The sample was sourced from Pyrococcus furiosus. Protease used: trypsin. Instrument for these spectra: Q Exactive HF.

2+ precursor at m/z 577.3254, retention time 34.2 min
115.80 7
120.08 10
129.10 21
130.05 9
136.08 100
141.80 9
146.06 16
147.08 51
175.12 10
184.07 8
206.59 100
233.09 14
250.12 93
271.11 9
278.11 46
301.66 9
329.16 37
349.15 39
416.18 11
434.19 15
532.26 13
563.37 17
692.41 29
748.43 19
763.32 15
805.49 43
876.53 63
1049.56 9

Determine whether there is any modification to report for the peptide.
None to report.

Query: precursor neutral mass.
(m/z − 1.00728) × 2 = 1152.636 Da.

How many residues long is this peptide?
The peptide has 9 residues.

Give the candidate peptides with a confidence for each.
  NYALELFRK (0.99)

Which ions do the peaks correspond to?
120.08 F immonium | 129.10 y_1-H2O | 136.08 Y immonium | 250.12 a_2 | 278.11 b_2 | 349.15 b_3 | 563.37 y_4 | 692.41 y_5 | 805.49 y_6 | 876.53 y_7